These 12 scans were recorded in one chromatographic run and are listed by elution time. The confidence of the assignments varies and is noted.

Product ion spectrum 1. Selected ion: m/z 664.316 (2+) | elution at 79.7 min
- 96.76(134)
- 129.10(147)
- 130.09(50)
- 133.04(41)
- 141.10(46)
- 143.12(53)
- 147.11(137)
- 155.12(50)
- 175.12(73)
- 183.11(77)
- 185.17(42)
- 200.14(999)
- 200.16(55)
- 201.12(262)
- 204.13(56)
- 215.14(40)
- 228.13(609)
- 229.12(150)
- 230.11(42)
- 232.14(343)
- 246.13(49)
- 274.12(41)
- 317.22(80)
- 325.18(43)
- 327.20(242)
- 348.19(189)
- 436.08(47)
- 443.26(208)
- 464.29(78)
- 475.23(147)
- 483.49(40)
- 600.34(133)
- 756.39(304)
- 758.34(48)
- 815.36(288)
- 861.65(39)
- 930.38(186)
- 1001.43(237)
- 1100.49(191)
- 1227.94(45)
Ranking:
- NIVADGPADQN(deam)GR	confident
Assigned peaks: y1 175.12, y2 232.14, y4 475.23, y7 758.34, y8 815.36, y9 930.38, y10 1001.43, y11 1100.49, b2 228.13, b3 327.20, a2 200.14

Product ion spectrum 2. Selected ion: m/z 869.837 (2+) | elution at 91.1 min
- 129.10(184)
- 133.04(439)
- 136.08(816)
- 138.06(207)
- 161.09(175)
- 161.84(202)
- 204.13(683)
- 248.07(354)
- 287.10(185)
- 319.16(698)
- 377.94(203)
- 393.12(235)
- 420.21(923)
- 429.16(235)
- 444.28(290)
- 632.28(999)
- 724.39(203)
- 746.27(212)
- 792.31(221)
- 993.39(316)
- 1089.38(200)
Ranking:
- YSC(cam)STFNSC(cam)PDTN(deam)GK	probable
Assigned peaks: y2 204.13, y3 319.16, y4 420.21, y6 632.28, y7 792.31, y9 993.39, b6 746.27, y1-18 129.10, b3-18 393.12, b9-18 1089.38, int(SC(cam)) 248.07, int(PDTN(deam)) 429.16, imm(C(cam)) 133.04, imm(Y) 136.08

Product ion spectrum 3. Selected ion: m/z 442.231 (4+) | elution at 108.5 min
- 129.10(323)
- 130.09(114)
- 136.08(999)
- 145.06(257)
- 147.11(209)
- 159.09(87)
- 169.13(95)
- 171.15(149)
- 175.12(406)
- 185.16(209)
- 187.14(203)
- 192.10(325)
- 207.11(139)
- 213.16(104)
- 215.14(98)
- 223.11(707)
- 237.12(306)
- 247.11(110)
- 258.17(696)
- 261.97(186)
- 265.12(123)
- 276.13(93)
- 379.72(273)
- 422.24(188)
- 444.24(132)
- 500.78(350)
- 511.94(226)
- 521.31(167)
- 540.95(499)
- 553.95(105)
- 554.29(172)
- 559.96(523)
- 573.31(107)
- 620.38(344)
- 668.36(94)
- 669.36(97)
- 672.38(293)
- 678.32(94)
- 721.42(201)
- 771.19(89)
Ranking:
- SGSYRVDLEQDAIRR isolated at M+1	confident
Assigned peaks: y1 175.12, y4^2 258.17, y6^2 379.72, y7^2 444.24, y8^2 500.78, y12^3 511.94, y13^3 540.95, y14^3 559.96, b2 145.06, b5^2 276.13, imm(Y) 136.08

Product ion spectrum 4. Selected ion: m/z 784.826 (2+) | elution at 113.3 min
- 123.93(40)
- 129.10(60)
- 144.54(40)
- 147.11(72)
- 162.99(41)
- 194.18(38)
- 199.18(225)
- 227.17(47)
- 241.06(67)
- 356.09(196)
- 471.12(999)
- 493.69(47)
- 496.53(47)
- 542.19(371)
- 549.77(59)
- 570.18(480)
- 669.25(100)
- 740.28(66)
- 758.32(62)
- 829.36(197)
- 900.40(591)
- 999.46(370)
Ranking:
- C(pyrocam)PDDVVAAC(cam)HNAEK	likely
Assigned peaks: y1 147.11, y6 758.32, y7 829.36, y8 900.40, y9 999.46, y10^2 549.77, b2 241.06, b3 356.09, b4 471.12, b5 570.18, b6 669.25, b7 740.28, y1-18 129.10, a5 542.19

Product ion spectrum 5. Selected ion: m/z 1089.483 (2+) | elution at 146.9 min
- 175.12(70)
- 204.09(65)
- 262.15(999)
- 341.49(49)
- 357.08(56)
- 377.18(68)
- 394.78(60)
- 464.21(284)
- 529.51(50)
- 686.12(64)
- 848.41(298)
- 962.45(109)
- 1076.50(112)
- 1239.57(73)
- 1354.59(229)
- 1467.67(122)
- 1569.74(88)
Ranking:
- GYSSSQTLDYNNPSSISN(deam)SR	confident
Assigned peaks: y1 175.12, y2 262.15, y3 377.18, y4 464.21, y8 848.41, y9 962.45, y10 1076.50, y11 1239.57, y12 1354.59, y13 1467.67

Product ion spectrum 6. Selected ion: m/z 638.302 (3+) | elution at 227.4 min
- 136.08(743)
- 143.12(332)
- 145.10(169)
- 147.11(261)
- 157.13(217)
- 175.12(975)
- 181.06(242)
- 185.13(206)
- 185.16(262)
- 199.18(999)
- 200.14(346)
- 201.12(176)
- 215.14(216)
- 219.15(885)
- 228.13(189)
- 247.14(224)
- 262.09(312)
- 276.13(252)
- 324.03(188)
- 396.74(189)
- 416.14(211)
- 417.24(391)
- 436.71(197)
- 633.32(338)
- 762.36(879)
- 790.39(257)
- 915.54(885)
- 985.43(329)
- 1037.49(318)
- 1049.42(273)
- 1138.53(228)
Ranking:
- FVN(deam)GENITFQESELER	likely
- FVNGEN(deam)ITFQESELER	unlikely
Assigned peaks, assuming the first: y1 175.12, y3 417.24, y5 633.32, y6 762.36, y8 1037.49, y9 1138.53, b2 247.14, y7-18^2 436.71, a2 219.15, int(N(deam)GEN) 416.14

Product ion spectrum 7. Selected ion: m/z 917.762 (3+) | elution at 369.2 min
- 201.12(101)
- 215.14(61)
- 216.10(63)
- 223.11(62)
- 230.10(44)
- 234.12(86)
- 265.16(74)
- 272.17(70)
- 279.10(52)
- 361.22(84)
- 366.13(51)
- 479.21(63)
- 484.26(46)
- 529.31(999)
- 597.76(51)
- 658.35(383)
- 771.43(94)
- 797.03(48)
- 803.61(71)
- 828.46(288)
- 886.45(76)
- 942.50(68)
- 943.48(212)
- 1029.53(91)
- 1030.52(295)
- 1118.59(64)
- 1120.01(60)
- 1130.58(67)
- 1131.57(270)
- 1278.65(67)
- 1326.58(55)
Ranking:
- ISYDTDTDSLTNFFTSN(deam)GLEPASVR	confident
Assigned peaks: y3 361.22, y5 529.31, y5^2 265.16, y6 658.35, y7 771.43, y8 828.46, y9 943.48, y10 1030.52, y11 1131.57, y12 1278.65, b2 201.12, b4 479.21, b12 1326.58, int(LT) 215.14, int(TN) 216.10, int(YD) 279.10, int(SYD) 366.13

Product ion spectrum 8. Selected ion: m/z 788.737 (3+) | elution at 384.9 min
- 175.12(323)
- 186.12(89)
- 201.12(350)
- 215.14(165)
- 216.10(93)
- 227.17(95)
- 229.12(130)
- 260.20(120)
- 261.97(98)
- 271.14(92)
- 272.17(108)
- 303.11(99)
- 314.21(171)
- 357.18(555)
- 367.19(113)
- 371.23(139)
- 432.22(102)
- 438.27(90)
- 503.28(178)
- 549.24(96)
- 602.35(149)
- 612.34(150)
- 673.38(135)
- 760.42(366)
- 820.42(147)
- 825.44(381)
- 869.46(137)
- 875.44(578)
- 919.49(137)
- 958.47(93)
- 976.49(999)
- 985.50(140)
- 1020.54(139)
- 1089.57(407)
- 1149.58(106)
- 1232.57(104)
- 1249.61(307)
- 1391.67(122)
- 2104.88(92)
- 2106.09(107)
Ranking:
- LDQVGVNVFAAC(cam)LTDSAVNELK isolated at M+1	confident
Assigned peaks: y2 260.20, y4 503.28, y5 602.35, y6 673.38, y7 760.42, y8 875.44, y9 976.49, y10 1089.57, y11 1249.61, y13 1391.67, b2 229.12, b3 357.18, b6 612.34, b8 825.44, y3-18 371.23, y9-18 958.47, y11-17 1232.57, a2 201.12, int(LT) 215.14, int(GVN) 271.14, int(AAC(cam)) 303.11, int(NVFA) 432.22

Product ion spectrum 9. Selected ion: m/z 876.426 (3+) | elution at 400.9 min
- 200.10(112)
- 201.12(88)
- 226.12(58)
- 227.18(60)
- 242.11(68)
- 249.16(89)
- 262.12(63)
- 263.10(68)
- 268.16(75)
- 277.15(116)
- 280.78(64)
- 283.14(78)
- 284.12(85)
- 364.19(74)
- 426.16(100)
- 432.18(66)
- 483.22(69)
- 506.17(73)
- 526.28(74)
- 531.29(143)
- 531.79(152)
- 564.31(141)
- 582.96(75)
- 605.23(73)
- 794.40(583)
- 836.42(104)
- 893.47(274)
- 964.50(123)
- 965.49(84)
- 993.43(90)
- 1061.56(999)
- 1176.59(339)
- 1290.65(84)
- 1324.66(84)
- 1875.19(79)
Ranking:
- IYSLNEGYAQYFDPAVTEFLER isolated at M+2	probable
Assigned peaks: y4 564.31, y6 794.40, y7 893.47, y8 964.50, y9 1061.56, y9^2 531.29, y10 1176.59, b2 277.15, b3 364.19, a2 249.16, int(AQ) 200.10, int(SL) 201.12, int(FD) 263.10, int(PAV) 268.16, int(DPA) 284.12, int(YFD) 426.16, y9^2 isotope 531.79

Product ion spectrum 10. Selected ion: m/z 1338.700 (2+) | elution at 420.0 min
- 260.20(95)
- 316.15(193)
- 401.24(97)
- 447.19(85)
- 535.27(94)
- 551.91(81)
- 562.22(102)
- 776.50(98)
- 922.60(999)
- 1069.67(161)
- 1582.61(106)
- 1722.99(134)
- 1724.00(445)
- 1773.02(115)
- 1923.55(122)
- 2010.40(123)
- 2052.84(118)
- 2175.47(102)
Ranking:
- LSDLMDYDPSQDIIFPPELLLLK isolated at M+1	possible
Assigned peaks: y2 260.20, y8 922.60, y9 1069.67, y15 1722.99, b3 316.15, int(SDLM) 447.19, y15 isotope 1724.00

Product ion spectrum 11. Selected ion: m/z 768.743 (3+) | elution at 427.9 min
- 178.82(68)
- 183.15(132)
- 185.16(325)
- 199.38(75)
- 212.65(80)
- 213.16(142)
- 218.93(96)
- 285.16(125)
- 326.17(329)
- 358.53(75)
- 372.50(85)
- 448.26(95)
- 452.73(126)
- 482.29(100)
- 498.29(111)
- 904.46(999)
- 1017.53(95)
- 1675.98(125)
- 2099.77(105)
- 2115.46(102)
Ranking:
- IVVDAVTMLDDLLPLDMIGMK isolated at M+2	probable
Assigned peaks: y4 448.26, y8 904.46, y8^2 452.73, y9 1017.53, b2 213.16, b5 498.29, a2 185.16, int(PLD) 326.17

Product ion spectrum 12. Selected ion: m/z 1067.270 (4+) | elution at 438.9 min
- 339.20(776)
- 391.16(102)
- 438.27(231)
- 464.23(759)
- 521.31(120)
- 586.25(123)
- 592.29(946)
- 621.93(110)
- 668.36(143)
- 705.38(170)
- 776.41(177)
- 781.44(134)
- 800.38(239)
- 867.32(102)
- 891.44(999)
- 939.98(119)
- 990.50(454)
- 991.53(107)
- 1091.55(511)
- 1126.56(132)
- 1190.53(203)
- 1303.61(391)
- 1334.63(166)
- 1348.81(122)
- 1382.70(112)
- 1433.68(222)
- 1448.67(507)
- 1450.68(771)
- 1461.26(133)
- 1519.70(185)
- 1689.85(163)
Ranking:
- LGDNDATLFDQLFPQLVTELTEDGLANDQTVDAIQWMK isolated at M+1	probable
Assigned peaks: y3 464.23, y4 592.29, y5 705.38, y6 776.41, y7 891.44, y8 990.50, y9 1091.55, y11 1334.63, y12 1448.67, y13 1519.70, y15 1689.85, b6 586.25, b8 800.38, b11 1190.53, b12 1303.61, b13 1450.68, b13-17 1433.68, int(PQL) 339.20, int(FDQ) 391.16, int(PQLV) 438.27, int(PQLVTE) 668.36

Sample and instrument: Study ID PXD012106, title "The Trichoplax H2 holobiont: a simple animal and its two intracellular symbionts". The sample under study is from Trichoplax sp. H2. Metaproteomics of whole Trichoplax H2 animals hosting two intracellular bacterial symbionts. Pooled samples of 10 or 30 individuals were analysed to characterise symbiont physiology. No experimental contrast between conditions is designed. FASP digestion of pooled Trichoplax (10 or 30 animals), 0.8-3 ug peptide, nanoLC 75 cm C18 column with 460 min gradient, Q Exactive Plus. Experimental condition: material: whole animals. Proteins were proteolysed with trypsin. Precursor fragmentation: HCD.